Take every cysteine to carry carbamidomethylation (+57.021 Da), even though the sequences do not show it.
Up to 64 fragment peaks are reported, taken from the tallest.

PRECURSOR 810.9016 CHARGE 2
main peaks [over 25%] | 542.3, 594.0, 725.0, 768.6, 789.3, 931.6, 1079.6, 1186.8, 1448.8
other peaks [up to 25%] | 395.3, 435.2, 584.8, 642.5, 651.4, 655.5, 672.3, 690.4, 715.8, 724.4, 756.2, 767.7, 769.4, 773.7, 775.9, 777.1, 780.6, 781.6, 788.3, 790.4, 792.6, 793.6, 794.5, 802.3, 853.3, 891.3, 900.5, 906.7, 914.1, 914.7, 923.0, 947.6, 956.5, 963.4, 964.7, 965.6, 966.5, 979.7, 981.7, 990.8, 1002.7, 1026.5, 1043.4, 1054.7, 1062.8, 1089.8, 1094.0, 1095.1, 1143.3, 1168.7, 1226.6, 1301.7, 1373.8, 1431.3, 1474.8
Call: (carb)-EFDPSAYLLFFTK - 90%
PTMs: carbamylation on the N-terminus | Calculated monoisotopic mass: 1619.7872 Da | Mass error: +0.9 ppm | Intensity explained: 68% | Taxon: Bacillus subtilis | Observed mass: 1619.789 Da
Ion assignments: 395.3 y3 | 435.2 b3 | 542.3 y4 | 594.0 y10(2+) | 655.5 y5 | 672.3 b6-H2O | 690.4 b6 | 725.0 y12(2+) | 768.6 y6 | 769.4 y6 M+1 | 802.3 precursor-H2O(2+) | 853.3 b7 | 931.6 y7 | 966.5 b8 | 1002.7 y8 | 1079.6 b9 | 1089.8 y9 | 1168.7 y10-H2O | 1186.8 y10 | 1226.6 b10 | 1301.7 y11 | 1373.8 b11 | 1448.8 y12 | 1474.8 b12

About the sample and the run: Organism: Bacillus subtilis subsp. subtilis str. 168. Conditions of this sample: strain: 168 trp+; material: cells; extract: Lys-C digest; method: LTQ Orbitrap Elite, CID. MS2 fragmentation method: CID. Fragment tolerance: 0.5 m/z.